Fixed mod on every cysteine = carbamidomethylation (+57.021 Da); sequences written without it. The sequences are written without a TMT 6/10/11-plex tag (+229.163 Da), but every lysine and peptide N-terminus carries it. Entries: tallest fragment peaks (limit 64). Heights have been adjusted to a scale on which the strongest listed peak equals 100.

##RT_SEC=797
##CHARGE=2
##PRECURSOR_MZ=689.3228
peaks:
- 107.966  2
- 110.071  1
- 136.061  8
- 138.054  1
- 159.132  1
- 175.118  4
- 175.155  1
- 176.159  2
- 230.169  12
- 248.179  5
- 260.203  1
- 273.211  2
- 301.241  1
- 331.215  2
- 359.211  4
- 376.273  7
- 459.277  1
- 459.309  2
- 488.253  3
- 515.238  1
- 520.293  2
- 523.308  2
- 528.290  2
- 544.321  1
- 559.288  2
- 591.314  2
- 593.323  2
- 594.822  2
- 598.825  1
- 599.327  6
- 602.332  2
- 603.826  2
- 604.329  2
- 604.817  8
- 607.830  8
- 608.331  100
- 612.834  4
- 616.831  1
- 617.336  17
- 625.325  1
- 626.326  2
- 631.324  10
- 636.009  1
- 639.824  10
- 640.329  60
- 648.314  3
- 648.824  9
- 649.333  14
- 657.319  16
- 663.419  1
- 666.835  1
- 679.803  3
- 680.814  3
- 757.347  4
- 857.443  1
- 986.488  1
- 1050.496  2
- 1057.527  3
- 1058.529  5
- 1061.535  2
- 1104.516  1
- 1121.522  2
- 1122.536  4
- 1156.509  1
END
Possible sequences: {"EEAES(+79.97)M(+15.99)K": "98%"}
Modified residues: phosphorylation on S5 and oxidation on M6; Monoisotopic mass: 1376.6300 Da; Precursor mass error: +0.7 ppm; Explained intensity: 29%; Bonds covered: 5 of 6; Protein match: Large ribosomal subunit protein bL12 (rplL, Q97EG8); Species: Clostridium acetobutylicum; Observed mass: 1376.631 Da; Residues the ladder does not order: E4-S5
Fragment annotation: tag ion 230.169, a1 331.215, b1 359.211, y1 376.273, y2-CH4SO 459.309, b2 488.253, y2 523.308, b3 559.288, parent-H3PO4(2+) 640.329, parent-CH4SO(2+) 657.319, b5-H3PO4 757.347

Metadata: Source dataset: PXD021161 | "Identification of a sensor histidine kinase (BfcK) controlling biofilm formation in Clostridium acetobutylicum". Sample: Clostridium acetobutylicum. Conditions of this sample: medium: P2 fermentation medium. The enzyme used for digestion was trypsin. Fragmentation by HCD; spectra measured on Q Exactive.